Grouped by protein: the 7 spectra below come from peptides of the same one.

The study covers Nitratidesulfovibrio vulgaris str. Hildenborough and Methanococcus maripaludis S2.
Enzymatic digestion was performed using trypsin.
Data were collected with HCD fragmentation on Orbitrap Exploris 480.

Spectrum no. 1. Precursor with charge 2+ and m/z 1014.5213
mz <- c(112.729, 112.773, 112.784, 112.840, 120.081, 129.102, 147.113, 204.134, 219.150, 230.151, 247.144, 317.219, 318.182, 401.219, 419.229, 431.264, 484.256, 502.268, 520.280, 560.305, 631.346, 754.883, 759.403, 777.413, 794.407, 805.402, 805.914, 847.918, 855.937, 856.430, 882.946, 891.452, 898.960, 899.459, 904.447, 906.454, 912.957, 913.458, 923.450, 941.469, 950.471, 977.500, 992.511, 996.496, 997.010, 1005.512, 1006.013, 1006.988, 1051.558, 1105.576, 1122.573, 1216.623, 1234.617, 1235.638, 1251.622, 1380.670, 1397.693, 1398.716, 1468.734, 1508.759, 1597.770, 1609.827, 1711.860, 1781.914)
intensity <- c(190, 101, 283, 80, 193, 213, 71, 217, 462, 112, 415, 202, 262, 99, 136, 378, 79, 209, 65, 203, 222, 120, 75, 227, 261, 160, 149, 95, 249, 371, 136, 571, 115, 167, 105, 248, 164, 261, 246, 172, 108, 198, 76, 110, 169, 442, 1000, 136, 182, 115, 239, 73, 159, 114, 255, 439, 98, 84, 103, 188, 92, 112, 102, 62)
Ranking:
#1 FVATTKEEAKEYAENLGK - almost certain
Fragment matches: prec-NH3²⁺ = 1006.013; y16²⁺ = 891.452; a2 = 219.150; prec-H2O²⁺ = 1005.512; y12 = 1380.670; b2 = 247.144; y4 = 431.264; b3 = 318.182; y7 = 794.407; b16²⁺ isotope = 913.458; y11 = 1251.622; y15²⁺ = 855.937; b8 = 906.454; y8 = 923.450; y10 = 1122.573; b7 = 777.413; y6 = 631.346; y2 = 204.134; y1-H2O = 129.102; b5-H2O = 502.268; y5 = 560.305; y3 = 317.219; b9 = 977.500; imm(F) = 120.081; y13 = 1508.759; y9 = 1051.558; b17²⁺ = 941.469; b16²⁺ = 912.957; y14²⁺ = 805.402; b11 = 1234.617; b4 = 419.229; y16-NH3²⁺ = 882.946; y13²⁺ = 754.883; b10 = 1105.576; int. TK = 230.151; y14 = 1609.827; b16-NH3²⁺ = 904.447; b13 = 1468.734; b4-H2O = 401.219; b12 = 1397.693; b14 = 1597.770; b7-H2O = 759.403; b11-H2O = 1216.623; y1 = 147.113; b5 = 520.280; y16 = 1781.914

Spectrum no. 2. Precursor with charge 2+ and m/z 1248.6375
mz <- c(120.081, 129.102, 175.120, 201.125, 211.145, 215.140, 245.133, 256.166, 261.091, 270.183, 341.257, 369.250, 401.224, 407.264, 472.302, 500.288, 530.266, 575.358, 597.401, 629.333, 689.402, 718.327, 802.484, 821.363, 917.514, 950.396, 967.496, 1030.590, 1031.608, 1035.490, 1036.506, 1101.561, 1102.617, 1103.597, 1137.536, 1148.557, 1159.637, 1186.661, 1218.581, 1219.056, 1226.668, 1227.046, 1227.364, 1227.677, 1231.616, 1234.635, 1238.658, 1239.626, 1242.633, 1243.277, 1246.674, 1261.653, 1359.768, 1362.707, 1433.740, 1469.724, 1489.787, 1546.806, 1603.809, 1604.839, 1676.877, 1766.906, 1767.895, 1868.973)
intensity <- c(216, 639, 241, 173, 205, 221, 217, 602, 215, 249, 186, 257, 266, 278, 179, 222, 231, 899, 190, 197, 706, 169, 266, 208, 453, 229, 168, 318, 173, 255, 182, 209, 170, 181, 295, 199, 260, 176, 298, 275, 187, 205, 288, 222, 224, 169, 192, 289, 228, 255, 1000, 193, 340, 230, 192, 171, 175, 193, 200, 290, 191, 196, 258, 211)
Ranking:
#1 VGVLMETYDEISEIDINPAFIK - almost certain
Fragment matches: y11 = 1246.674; y5 = 575.358; y6 = 689.402; a2 = 129.102; b3 = 256.166; y8 = 917.514; y12 = 1359.768; y9 = 1030.590; prec-H2O²⁺ = 1239.626; y3 = 407.264; y7 = 802.484; int. GVLM = 401.224; y10 = 1159.637; y15 isotope = 1767.895; b4 = 369.250; int. GVL = 270.183; b5 = 500.288; int. LM = 245.133; imm(F) = 120.081; int. ME = 261.091; y14 = 1603.809; b6 = 629.333; y15 = 1766.906; a4 = 341.257; int. IS = 201.125
Probably mixed in: TMDMDKVELATLLTNVSDVMNR, 2+, precursor 1248.62. Ions: y1 = 175.120; b8 = 950.396; y9 = 1035.490; y11 = 1261.653; y12 = 1362.707; y13 = 1433.740

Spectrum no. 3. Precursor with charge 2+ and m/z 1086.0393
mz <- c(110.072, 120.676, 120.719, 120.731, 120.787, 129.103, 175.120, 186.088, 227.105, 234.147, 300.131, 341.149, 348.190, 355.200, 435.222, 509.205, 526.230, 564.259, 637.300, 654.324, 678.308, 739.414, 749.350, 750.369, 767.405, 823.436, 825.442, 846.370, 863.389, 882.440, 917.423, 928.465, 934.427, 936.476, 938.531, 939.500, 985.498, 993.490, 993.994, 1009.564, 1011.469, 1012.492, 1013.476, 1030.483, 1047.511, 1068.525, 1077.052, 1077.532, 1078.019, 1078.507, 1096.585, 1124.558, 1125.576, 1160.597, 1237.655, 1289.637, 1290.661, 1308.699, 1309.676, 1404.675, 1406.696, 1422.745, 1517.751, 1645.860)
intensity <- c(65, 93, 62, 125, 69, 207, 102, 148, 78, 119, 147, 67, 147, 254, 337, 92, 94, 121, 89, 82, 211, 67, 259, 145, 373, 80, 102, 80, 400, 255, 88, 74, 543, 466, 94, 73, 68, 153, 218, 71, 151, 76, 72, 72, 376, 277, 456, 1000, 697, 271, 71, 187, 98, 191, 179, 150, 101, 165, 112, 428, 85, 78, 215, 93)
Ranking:
#1 ANNPEKIDELLANANESNSK - almost certain
Fragment matches: prec-NH3²⁺ = 1077.532; y9 = 934.427; y17²⁺ = 936.476; prec-H2O²⁺ = 1077.052; y13 = 1404.675; y8 = 863.389; y10 = 1047.511; b7 = 767.405; y4 = 435.222; y7 = 749.350; b8 = 882.440; int. PEK = 355.200; y18²⁺ isotope = 993.994; y14 = 1517.751; y6 = 678.308; y1-H2O = 129.103; y11 = 1160.597; b10 = 1124.558; b11 = 1237.655; b12 = 1308.699; y18²⁺ = 993.490; b9 = 1011.469; y12 = 1289.637; b2 = 186.088; b3 = 300.131; y3 = 348.190; b7-NH3 = 750.369; y5 = 564.259; y2 = 234.147; b12-H2O = 1290.661; b5 = 526.230; y15 = 1645.860; b5-NH3 = 509.205; b6-NH3 = 637.300; b6 = 654.324; y15²⁺ = 823.436; y8-NH3 = 846.370; b13 = 1422.745; int. PE = 227.105; y10-NH3 = 1030.483; int. NPE = 341.149; a7 = 739.414

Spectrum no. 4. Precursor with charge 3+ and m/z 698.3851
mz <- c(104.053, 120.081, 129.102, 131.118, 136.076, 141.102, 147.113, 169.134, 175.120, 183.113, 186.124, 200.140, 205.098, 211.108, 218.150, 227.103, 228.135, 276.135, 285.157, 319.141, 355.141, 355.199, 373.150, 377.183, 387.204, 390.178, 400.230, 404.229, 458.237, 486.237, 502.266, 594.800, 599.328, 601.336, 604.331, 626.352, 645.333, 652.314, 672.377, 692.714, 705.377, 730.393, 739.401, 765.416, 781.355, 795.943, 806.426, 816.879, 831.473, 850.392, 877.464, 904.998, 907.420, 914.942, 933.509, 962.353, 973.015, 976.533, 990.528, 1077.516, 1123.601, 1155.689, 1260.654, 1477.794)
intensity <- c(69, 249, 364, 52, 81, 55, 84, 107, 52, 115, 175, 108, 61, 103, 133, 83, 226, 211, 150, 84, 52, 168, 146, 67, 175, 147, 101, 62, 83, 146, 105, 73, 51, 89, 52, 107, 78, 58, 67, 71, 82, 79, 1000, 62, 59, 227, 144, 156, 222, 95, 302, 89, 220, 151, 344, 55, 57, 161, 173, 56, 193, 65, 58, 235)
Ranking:
#1 LNGFAIPEKFVATTKEEAK - almost certain
Fragment matches: y13²⁺ = 739.401; y1-H2O = 129.102; y17²⁺ = 933.509; y8 = 877.464; imm(F) = 120.081; y13 = 1477.794; y14²⁺ = 795.943; b2 = 228.135; int. GFA = 276.135; y10 = 1123.601; y18²⁺ = 990.528; int. PEK = 355.199; y9 = 976.533; b3 = 285.157; int. NGFA = 390.178; b5-NH3 = 486.237; y7 = 806.426; y2 = 218.150; a2 = 200.140; y11²⁺ = 626.352; int. PEKF = 502.266; b2-NH3 = 211.108; y16²⁺ = 904.998; int. PEKFV = 601.336; y1 = 147.113; int. NGF = 319.141; int. PE = 227.103; y6 = 705.377; y13-H2O²⁺ = 730.393; prec-NH3³⁺ = 692.714; int. PEKFVA = 672.377; int. GF = 205.098; y5 = 604.331

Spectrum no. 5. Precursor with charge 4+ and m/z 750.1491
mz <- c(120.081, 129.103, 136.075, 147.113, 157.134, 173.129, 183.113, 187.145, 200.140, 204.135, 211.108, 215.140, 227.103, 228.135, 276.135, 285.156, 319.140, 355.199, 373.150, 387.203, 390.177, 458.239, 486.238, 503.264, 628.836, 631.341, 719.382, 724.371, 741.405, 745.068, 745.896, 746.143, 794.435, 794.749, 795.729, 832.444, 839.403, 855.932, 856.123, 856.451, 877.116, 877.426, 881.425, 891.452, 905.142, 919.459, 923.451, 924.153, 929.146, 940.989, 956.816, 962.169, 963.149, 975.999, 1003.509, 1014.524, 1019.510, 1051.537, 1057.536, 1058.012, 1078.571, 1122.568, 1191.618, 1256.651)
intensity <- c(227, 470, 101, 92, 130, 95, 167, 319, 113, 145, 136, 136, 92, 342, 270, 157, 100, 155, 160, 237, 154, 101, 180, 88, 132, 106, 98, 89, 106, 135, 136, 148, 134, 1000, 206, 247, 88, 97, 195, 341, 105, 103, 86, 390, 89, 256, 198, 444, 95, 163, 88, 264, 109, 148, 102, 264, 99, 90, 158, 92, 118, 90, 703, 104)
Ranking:
#1 LNGFAIPEKFVATTKEEAKEYAENLGK - almost certain
Fragment matches: y21³⁺ = 794.749; y21²⁺ = 1191.618; y1-H2O = 129.103; y25³⁺ = 924.153; y16²⁺ = 891.452; b2 = 228.135; b23³⁺ = 856.451; int. GFA = 276.135; y18²⁺ = 1014.524; y26³⁺ = 962.169; y22³⁺ = 832.444; imm(F) = 120.081; y8 = 923.451; y23³⁺ = 856.123; b5-NH3 = 486.238; y17²⁺ = 940.989; b3 = 285.156; int. PEK = 355.199; int. NGFA = 390.177; prec-NH3⁴⁺ isotope = 746.143; y2 = 204.135; b2-NH3 = 211.108; prec-NH3⁴⁺ = 745.896; y19²⁺ = 1078.571; a2 = 200.140; y6 = 631.341; imm(Y) = 136.075; int. NGF = 319.140; y19³⁺ = 719.382; y15²⁺ = 855.932; y1 = 147.113; int. PE = 227.103; y9 = 1051.537; y24³⁺ = 905.142; b5 = 503.264

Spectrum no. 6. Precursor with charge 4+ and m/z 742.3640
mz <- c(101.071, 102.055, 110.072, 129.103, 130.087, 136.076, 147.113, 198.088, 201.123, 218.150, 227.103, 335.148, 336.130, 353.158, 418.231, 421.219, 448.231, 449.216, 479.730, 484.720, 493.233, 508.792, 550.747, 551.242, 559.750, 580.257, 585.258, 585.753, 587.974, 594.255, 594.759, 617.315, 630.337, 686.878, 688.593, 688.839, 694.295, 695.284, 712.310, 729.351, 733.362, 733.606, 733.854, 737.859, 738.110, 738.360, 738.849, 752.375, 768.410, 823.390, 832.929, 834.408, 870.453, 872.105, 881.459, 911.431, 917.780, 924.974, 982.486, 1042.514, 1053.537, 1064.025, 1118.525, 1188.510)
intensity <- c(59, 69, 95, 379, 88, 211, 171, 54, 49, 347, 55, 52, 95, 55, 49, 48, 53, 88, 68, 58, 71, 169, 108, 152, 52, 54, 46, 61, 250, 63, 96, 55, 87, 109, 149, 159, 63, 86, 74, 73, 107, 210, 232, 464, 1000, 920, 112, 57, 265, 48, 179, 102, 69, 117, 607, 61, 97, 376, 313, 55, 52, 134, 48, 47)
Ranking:
#1 QSHLMDKYDSPEYLNEIRSEIAEAK - almost certain
Fragment matches: prec-NH3⁴⁺ = 738.110; prec-NH3⁴⁺ isotope = 738.360; y15²⁺ = 881.459; prec-H2O⁴⁺ = 737.859; y1-H2O = 129.103; y16²⁺ = 924.974; y2 = 218.150; y17²⁺ = 982.486; y13²⁺ = 768.410; y15³⁺ = 587.974; imm(Y) = 136.076; y14²⁺ = 832.929; y1 = 147.113; y9²⁺ = 508.792; y23⁴⁺ isotope = 688.839; b9-NH3²⁺ = 551.242; y23⁴⁺ = 688.593; y18²⁺ = 1064.025; y22³⁺ = 872.105; y12²⁺ = 686.878; b9-H2O²⁺ = 550.747; y21³⁺ = 834.408; y23³⁺ = 917.780; b10-NH3²⁺ = 594.759; b3-NH3 = 336.130; imm(H) = 110.072; b4-NH3 = 449.216; y1-NH3 = 130.087; y11²⁺ = 630.337; b6-NH3 = 695.284; b6 = 712.310; b8-H2O²⁺ = 493.233; imm(E) = 102.055; b6-H2O = 694.295; a1 = 101.071; y19³⁺ = 752.375; int. PE = 227.103; b3 = 353.158; b5-NH3 = 580.257; b2-H2O = 198.088; b4-H2O = 448.231; b9²⁺ = 559.750; b3-H2O = 335.148; y2-NH3 = 201.123; y4 = 418.231; b10-NH3 = 1188.510

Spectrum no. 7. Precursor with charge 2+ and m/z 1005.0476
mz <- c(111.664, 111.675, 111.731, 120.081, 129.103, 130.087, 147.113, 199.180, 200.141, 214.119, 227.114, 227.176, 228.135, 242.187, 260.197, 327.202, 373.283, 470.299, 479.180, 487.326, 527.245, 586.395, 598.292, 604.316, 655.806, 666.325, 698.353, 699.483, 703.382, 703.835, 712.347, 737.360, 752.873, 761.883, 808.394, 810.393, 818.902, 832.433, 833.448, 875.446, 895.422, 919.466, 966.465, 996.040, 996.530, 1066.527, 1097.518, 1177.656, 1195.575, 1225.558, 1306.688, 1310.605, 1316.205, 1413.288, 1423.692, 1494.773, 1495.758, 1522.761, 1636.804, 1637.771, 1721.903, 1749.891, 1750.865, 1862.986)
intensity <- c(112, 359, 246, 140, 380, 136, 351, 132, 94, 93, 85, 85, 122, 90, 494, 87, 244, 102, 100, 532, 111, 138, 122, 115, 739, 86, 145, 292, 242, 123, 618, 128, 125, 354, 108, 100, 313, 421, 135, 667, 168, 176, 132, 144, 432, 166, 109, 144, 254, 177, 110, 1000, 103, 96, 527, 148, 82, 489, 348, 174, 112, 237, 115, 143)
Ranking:
#1 SRVFNVESFEDLVNLLK - almost certain
Fragment matches: b11 = 1310.605; b11²⁺ = 655.806; b15²⁺ = 875.446; b12²⁺ = 712.347; y4 = 487.326; b12 = 1423.692; y2 = 260.197; b13 = 1522.761; prec-NH3²⁺ = 996.530; b7 = 832.433; y1-H2O = 129.103; b13²⁺ = 761.883; y1 = 147.113; b14 = 1636.804; b14²⁺ = 818.902; y6 = 699.483; b10 = 1195.575; y3 = 373.283; b6 = 703.382; b15 = 1749.891; b8 = 919.466; b9 = 1066.527; y10 = 1177.656; prec-H2O²⁺ = 996.040; b16 = 1862.986; imm(F) = 120.081; y5 = 586.395; y1-NH3 = 130.087; int. LL-CO = 199.180; b13-H2O²⁺ = 752.873; b12-NH3²⁺ = 703.835; int. NL = 228.135; b10²⁺ = 598.292; b5 = 604.316; y11 = 1306.688; y4-NH3 = 470.299; b14-NH3²⁺ = 810.393; int. SFED = 479.180; int. NL-CO = 200.141; int. NV = 214.119; y2-H2O = 242.187; int. LVN = 327.202; b2-NH3 = 227.114; int. LL = 227.176

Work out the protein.
acetate--CoA ligase (ADP-forming) (acd, Q6M0L7, Methanococcus maripaludis).

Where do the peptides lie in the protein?
SRVFNVESFEDLVNLLK (270-286), QSHLMDKYDSPEYLNEIRSEIAEAK (451-475), ANNPEKIDELLANANESNSK (476-495), LNGFAIPEKFVATTKEEAK (500-518), LNGFAIPEKFVATTKEEAKEYAENLGK (500-526), FVATTKEEAKEYAENLGK (509-526), VGVLMETYDEISEIDINPAFIK (665-686).

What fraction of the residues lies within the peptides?
111 of its 702 residues (16%).